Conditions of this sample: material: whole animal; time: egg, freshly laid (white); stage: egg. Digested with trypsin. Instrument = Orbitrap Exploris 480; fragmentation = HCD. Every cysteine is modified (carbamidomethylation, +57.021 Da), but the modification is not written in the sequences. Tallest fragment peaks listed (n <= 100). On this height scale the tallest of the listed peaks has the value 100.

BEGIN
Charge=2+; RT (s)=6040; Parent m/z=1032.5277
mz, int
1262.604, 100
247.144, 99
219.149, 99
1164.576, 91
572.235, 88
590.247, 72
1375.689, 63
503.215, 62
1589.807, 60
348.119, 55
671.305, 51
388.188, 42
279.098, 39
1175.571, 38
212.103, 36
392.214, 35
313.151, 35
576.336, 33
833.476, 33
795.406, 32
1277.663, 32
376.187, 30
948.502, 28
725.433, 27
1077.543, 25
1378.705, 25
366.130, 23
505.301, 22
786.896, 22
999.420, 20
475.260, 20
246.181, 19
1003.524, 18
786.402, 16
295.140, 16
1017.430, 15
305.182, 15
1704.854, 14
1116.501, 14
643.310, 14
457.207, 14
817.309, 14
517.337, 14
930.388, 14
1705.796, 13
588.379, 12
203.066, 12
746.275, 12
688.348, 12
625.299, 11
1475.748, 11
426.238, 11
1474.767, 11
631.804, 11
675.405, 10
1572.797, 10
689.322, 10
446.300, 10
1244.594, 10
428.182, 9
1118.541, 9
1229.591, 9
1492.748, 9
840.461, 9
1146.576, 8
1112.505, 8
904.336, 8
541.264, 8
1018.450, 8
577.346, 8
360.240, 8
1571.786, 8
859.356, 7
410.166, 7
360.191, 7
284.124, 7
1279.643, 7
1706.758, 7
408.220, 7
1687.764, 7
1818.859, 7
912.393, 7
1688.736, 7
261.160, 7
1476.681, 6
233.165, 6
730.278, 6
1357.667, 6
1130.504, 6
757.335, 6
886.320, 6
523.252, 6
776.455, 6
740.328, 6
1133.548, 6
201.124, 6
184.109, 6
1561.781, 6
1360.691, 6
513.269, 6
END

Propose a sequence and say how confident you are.
VFLDPNTLSEDGTVALSGTK (99%)

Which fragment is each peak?
m/z 305.182: y3 +GTK
m/z 392.214: y4 +S
m/z 505.301: y5 +L
m/z 576.336: y6 +A
m/z 675.405: y7 +V
m/z 776.455: y8 +T
m/z 833.476: y9 +G
m/z 948.502: y10 +D
m/z 1077.543: y11 +E
m/z 1164.576: y12 +S
m/z 1277.663: y13 +L
m/z 1378.705: y14 +T
m/z 1492.748: y15 +N
m/z 1589.807: y16 +P
m/z 795.406: y16²⁺
m/z 247.144: b2 +VF
m/z 475.260: b4 +LD
m/z 1146.576: y12-H2O
m/z 1360.691: y14-H2O
m/z 1571.786: y16-H2O
m/z 786.402: y16-H2O²⁺
m/z 786.896: y16-NH3²⁺
m/z 219.149: a2
m/z 295.140: int. PNT-H2O
m/z 313.151: int. PNT
m/z 376.187: int. FLD
m/z 426.238: int. PNTL
m/z 428.182: int. DPNT
m/z 513.269: int. PNTLS
m/z 1572.797: y16-H2O+i